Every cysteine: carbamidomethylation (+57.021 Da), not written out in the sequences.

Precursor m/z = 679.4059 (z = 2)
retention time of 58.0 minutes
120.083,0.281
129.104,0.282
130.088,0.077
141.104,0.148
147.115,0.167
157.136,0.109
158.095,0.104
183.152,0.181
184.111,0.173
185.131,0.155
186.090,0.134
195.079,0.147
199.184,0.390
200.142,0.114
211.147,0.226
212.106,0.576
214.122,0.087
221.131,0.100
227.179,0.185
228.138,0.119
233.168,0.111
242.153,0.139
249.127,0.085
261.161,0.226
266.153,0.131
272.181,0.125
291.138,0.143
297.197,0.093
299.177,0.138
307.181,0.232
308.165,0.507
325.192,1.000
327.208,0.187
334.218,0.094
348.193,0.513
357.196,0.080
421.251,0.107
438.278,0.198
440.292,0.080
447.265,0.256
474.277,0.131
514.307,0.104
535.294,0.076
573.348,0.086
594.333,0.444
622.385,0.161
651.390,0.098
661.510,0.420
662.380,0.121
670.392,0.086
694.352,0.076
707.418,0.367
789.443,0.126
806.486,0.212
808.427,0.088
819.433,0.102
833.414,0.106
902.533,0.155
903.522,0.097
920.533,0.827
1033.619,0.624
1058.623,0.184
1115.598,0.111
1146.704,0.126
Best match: NPLINVIFVSNK
Estimated probability: 0.99
Runners-up: none in contention
Modified residues: none
Elemental formula: C63H104N16O17
Mass error: +15.2 ppm
Source protein: Alpha/beta hydrolase (BTBSAS_10159, A0A1D2K056)
Organism: Brochothrix thermosphacta
Order taken from the database: none
Fragment matches:
mz,ion
120.083,Imm-F
129.104,y1-H2O
130.088,y1-NH3
147.115,y1
183.152,PL-CO internal
184.111,a2
195.079,b2-NH3
199.184,LI-CO internal
200.142,IN-CO internal
211.147,PL internal
212.106,b2
214.122,NV internal
227.179,LI internal
228.138,IN internal
261.161,y2
297.197,a3
307.181,b3-H2O
308.165,b3-NH3
325.192,b3
327.208,INV internal
348.193,y3
421.251,b4-NH3
438.278,b4
440.292,LINV internal
447.265,y4
474.277,NVIF internal
535.294,b5-NH3
594.333,y5
622.385,y11++
651.390,b6
707.418,y6
806.486,y7
920.533,y8
1033.619,y9
1146.704,y10
Further peaks fit a co-eluting peptide: LWGVLATEEVIK [z=2] - b3 357.196, y7 789.443, y8 902.533, y10 1058.623

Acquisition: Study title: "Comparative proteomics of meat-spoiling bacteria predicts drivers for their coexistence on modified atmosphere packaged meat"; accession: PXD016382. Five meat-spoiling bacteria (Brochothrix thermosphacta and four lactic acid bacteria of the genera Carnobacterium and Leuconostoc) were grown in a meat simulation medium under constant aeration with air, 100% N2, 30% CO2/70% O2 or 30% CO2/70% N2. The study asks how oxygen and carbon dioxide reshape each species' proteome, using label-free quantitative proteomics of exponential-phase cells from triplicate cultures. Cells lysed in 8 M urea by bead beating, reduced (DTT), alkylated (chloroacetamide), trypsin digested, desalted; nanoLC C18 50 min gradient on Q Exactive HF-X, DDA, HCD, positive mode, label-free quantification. The sample: material: bacterial cells; medium: meat simulation medium; time: exponential growth phase. Peptides were produced with trypsin as the protease. Run on Q Exactive HF-X, fragmented with HCD.